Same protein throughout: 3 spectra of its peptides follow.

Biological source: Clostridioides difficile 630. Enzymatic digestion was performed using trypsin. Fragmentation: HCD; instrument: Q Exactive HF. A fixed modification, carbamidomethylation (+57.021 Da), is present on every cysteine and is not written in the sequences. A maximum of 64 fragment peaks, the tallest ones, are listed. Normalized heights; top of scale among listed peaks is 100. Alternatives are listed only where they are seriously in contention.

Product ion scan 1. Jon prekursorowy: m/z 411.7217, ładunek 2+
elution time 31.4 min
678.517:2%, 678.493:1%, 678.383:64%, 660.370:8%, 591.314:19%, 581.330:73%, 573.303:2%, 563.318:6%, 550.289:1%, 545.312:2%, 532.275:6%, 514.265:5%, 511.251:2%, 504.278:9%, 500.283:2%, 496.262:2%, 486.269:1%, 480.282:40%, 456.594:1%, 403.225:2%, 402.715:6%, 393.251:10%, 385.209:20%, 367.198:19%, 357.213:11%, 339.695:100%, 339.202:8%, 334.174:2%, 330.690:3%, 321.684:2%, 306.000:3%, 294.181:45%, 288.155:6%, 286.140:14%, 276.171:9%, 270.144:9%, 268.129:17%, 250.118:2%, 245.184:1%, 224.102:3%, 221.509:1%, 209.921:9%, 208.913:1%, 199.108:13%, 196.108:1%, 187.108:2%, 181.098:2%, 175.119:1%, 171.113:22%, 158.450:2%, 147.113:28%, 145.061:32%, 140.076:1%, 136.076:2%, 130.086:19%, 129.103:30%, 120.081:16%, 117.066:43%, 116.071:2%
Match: GSPTSVFK
Confidence: 99%
Assignments: 147.113 -> y1+, 294.181 -> y2+, 393.251 -> y3+, 480.282 -> y4+, 581.330 -> y5+, 678.383 -> y6+, 339.695 -> y6++, 145.061 -> b2+, 129.103 -> y1-H2O+, 130.086 -> y1-NH3+, 276.171 -> y2-H2O+, 563.318 -> y5-H2O+, 660.370 -> y6-H2O+, 330.690 -> y6-H2O++, 224.102 -> b3-H2O+, 511.251 -> b6-H2O+, 117.066 -> a2+, 402.715 -> p-H2O++, 171.113 -> int PT-CO, 181.098 -> int PT-H2O, 187.108 -> int SV, 199.108 -> int PT, 268.129 -> int SPT-H2O, 270.144 -> int TSV-H2O, 286.140 -> int SPT, 288.155 -> int TSV, 334.174 -> int SVF, 385.209 -> int PTSV, 532.275 -> int PTSVF, 120.081 -> Imm-F

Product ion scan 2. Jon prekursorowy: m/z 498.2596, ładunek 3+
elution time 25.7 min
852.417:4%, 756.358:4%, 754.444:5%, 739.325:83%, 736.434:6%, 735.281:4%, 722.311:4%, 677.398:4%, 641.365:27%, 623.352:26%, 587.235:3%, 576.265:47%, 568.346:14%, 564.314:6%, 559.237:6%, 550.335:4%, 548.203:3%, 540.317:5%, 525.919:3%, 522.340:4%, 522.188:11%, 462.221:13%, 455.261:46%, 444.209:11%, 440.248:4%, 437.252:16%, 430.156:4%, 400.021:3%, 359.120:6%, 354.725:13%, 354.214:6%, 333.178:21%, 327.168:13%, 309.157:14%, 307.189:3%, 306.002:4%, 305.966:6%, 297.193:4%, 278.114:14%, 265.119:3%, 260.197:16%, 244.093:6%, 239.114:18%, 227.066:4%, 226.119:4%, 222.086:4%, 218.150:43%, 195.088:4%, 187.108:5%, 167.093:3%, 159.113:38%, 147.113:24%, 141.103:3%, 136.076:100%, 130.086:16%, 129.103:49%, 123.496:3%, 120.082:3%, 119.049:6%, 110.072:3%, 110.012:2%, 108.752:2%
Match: SVKPAGTIYNEDAK
Confidence: 99%
Assignments: 147.113 -> y1+, 218.150 -> y2+, 333.178 -> y3+, 167.093 -> y3++, 462.221 -> y4+, 576.265 -> y5+, 739.325 -> y6+, 852.417 -> y7+, 187.108 -> b2+, 540.317 -> b6+, 641.365 -> b7+, 754.444 -> b8+, 129.103 -> y1-H2O+, 130.086 -> y1-NH3+, 444.209 -> y4-H2O+, 559.237 -> y5-NH3+, 722.311 -> y6-NH3+, 297.193 -> b3-H2O+, 623.352 -> b7-H2O+, 736.434 -> b8-H2O+, 159.113 -> a2+, 226.119 -> int PAG, 244.093 -> int NE, 278.114 -> int YN, 327.168 -> int PAGT, 354.214 -> int KPAG, 359.120 -> int NED, 430.156 -> int NEDA, 440.248 -> int PAGTI, 522.188 -> int YNED, 136.076 -> Imm-Y

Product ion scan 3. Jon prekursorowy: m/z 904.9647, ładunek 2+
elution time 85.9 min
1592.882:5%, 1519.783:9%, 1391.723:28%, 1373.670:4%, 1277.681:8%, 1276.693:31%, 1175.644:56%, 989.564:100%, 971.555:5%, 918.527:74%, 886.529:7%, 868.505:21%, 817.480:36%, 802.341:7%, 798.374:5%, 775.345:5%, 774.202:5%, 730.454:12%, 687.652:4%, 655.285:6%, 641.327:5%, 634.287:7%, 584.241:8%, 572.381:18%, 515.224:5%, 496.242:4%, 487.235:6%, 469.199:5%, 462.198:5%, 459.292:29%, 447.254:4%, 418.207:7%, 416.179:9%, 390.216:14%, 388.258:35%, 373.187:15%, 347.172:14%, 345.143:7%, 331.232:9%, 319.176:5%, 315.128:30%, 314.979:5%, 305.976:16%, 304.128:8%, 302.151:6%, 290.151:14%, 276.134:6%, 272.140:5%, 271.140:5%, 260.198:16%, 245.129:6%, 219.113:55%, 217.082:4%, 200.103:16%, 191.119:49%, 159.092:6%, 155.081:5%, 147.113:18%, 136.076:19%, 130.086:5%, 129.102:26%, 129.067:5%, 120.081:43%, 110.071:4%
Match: AFAGADTWATSSALAGALK
Confidence: 99%
Assignments: 147.113 -> y1+, 260.198 -> y2+, 331.232 -> y3+, 388.258 -> y4+, 459.292 -> y5+, 572.381 -> y6+, 730.454 -> y8+, 817.480 -> y9+, 918.527 -> y10+, 989.564 -> y11+, 1175.644 -> y12+, 1276.693 -> y13+, 1391.723 -> y14+, 1519.783 -> y16+, 219.113 -> b2+, 290.151 -> b3+, 347.172 -> b4+, 418.207 -> b5+, 634.287 -> b7+, 129.102 -> y1-H2O+, 130.086 -> y1-NH3+, 971.555 -> y11-H2O+, 272.140 -> b3-H2O+, 515.224 -> b6-H2O+, 191.119 -> a2+, 319.176 -> a4+, 390.216 -> a5+, 129.067 -> int AG, 200.103 -> int AGA, 217.082 -> int DT, 276.134 -> int FAG, 315.128 -> int AGAD, 345.143 -> int GADT, 120.081 -> Imm-F, 159.092 -> Imm-W

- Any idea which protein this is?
  Electron transfer flavoprotein small subunit (etfB3, Q18AQ6).

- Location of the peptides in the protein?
  AFAGADTWATSSALAGALK (88-106), GSPTSVFK (219-226), SVKPAGTIYNEDAK (231-244).

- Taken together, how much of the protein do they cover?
  Coverage by residue: 41 of 260 (16%).